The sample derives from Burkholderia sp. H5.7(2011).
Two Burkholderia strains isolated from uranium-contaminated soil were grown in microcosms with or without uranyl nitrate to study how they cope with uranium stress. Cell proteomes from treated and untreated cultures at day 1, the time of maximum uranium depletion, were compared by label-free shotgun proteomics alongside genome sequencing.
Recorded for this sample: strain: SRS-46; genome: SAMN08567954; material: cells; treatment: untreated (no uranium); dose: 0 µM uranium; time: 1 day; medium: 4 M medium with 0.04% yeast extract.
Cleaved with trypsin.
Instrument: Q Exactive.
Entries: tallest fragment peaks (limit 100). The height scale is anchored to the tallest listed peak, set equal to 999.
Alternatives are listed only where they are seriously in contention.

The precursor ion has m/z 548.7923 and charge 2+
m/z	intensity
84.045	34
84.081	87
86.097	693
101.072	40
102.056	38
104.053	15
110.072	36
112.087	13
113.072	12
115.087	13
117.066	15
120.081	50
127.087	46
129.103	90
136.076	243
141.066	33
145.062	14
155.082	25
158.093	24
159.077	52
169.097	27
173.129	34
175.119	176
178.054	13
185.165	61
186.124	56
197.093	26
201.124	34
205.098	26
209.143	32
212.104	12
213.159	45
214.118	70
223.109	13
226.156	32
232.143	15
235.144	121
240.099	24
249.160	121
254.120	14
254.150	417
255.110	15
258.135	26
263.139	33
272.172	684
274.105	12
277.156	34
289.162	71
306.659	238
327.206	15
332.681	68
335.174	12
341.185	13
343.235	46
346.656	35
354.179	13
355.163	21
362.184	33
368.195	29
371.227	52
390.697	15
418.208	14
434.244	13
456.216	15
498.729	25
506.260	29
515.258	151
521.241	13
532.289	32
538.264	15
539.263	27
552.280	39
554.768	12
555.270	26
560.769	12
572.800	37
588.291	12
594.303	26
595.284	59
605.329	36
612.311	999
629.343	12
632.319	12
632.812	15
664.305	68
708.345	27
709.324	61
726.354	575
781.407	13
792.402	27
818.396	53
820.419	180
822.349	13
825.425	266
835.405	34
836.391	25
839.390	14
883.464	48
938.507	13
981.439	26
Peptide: ASIVNPPEGGR (confident, 99%)
Calculated mass: 1095.5673 Da
Precursor mass error: +2.5 ppm
Explained intensity: 59%
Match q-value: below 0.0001
Residues whose order the peaks leave open: A1-S2
Identified fragments:
m/z 175.119: y1
m/z 232.143: y2
m/z 289.162: y3
m/z 418.208: y4
m/z 515.258: y5
m/z 258.135: y5²⁺
m/z 612.311: y6
m/z 306.659: y6²⁺
m/z 726.354: y7
m/z 825.425: y8
m/z 938.507: y9
m/z 159.077: b2
m/z 371.227: b4
m/z 158.093: y1-NH3
m/z 594.303: y6-H2O
m/z 595.284: y6-NH3
m/z 708.345: y7-H2O
m/z 709.324: y7-NH3
m/z 141.066: b2-H2O
m/z 254.150: b3-H2O
m/z 343.235: a4
m/z 173.129: int. SI-CO
m/z 185.165: int. IV-CO
m/z 186.124: int. VN-CO
m/z 201.124: int. SI
m/z 212.104: int. NP
m/z 213.159: int. IV
m/z 214.118: int. VN
m/z 327.206: int. IVN
m/z 84.045: E-H2O immonium
m/z 86.097: L/I immonium
m/z 102.056: E immonium
m/z 112.087: R-NH3 immonium